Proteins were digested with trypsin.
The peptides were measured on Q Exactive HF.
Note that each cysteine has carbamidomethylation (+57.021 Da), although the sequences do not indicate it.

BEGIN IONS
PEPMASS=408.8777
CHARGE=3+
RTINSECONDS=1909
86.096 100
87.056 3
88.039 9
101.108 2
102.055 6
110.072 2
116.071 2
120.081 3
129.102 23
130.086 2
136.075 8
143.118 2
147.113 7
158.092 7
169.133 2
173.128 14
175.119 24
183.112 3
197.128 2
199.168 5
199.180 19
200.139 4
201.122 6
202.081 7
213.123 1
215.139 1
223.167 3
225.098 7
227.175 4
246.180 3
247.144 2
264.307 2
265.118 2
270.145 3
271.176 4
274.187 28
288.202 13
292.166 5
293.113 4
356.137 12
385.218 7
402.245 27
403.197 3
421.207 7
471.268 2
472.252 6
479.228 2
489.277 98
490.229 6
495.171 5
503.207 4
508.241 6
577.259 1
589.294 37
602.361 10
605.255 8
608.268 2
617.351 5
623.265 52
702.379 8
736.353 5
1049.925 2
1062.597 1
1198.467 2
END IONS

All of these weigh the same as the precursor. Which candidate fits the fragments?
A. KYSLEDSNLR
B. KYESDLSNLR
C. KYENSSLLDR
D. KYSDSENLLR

The answer is B.

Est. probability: 0.99
Marked peaks:
y1	175.119
y2	288.202
y3	402.245
y4	489.277
y5	602.361
b2	292.166
b3	421.207
b4	508.241
b5	623.265
b6	736.353
y1-NH3	158.092
y2-NH3	271.176
y3-NH3	385.218
y4-H2O	471.268
y4-NH3	472.252
b4-H2O	490.229
b5-H2O	605.255
a1	101.108
int LS-CO	173.128
int LS-H2O	183.112
int LS	201.122
int SN	202.081
int YE-CO	265.118
int YE	293.113
int YESD	495.171
imm L/I	86.096
imm N	87.056
imm D	88.039
imm E	102.055
imm Y	136.075
Apparently also in the isolation window: SHMFIECTAK, charge 3, m/z 408.52; its peaks: y1 147.113, b2 225.098, b3 356.137, y4 479.228, b4 503.207, y5 608.268